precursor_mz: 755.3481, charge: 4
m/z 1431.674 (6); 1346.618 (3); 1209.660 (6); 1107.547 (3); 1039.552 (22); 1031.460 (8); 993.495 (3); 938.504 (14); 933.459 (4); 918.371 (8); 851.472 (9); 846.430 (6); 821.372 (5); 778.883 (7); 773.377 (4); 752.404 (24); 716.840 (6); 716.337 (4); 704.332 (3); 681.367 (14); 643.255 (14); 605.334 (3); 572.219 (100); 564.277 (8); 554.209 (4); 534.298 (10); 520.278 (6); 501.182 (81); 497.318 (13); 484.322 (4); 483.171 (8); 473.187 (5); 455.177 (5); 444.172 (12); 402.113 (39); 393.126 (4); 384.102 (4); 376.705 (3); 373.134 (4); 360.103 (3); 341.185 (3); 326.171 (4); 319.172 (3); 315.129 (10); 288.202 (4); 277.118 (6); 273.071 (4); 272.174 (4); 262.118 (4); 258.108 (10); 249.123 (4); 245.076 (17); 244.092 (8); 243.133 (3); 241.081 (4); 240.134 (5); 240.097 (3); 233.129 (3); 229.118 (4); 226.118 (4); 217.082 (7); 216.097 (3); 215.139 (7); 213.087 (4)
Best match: ADQEIGMYSHDNIIC(cys)GITSVAFSKSGR, 0.90
PTMs: cysteinylation on C15 | Molecular formula: C126H200N36O44S3 | Calculated monoisotopic mass: 3017.3681 Da | Precursor mass error: -1.6 ppm | Share of listed intensity explained: 28% | Backbone bonds with an ion: 13 of 26 | Protein match: Guanine nucleotide-binding protein subunit beta (Q6TQF6) | Residues: 258-284 | Measured neutral mass: 3017.363 Da | Order taken from the database: A1-Q3, G6-Y8, S9-I14, G16-I17, S23-K24, S25-R27
Marked peaks:
mz,ion
319.172,y3
534.298,y5
681.367,y6
341.185,y6++
752.404,y7
376.705,y7++
851.472,y8
938.504,y9
1039.552,y10
520.278,y10++
1209.660,y12
605.334,y12++
1431.674,y13
716.337,y13++
704.332,y19+++
821.372,y22+++
315.129,b3
444.172,b4
373.134,DQE internal
393.126,IC(cys)G internal
716.840,y13++ isotope

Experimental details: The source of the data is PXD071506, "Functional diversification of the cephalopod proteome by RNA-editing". The study covers Homo sapiens and Doryteuthis pealeii. Digestion: trypsin. Mass spectrometer: Orbitrap Exploris 480. Fragmentation method: HCD.